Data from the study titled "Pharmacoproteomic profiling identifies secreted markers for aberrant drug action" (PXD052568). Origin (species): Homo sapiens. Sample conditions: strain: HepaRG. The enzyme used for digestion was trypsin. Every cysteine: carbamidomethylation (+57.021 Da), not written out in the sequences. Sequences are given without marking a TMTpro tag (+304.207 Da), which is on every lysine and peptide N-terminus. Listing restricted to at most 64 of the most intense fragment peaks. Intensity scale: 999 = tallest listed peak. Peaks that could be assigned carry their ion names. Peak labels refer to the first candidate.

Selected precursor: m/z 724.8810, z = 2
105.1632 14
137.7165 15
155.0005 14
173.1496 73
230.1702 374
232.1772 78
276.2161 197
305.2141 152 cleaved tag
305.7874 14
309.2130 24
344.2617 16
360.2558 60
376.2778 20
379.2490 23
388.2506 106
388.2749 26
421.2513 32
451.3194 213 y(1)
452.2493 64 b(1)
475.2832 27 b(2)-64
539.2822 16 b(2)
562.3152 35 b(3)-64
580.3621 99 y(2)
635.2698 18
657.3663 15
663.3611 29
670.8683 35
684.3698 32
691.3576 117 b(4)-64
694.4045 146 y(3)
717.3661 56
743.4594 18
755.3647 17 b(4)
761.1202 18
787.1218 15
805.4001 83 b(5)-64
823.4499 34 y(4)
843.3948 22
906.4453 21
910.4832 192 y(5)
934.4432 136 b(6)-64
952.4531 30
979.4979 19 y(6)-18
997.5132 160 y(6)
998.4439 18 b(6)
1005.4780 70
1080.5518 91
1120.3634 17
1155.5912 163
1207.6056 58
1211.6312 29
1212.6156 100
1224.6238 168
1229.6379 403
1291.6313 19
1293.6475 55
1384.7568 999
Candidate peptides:
  M[Oxidation]SSENEK	99%
Modified residues: oxidation on M1
Calculated monoisotopic mass: 1447.7474 Da
Mass error: +0.0 ppm
Share of listed intensity explained: 30%
Cleavages seen: 6 of 6
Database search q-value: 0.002
Source protein: Calcium-binding and coiled-coil domain-containing protein 2 (CALCOCO2, Q13137)
Position in protein: 219-225
Protein's organism: Homo sapiens
Neutral mass: 1447.747 Da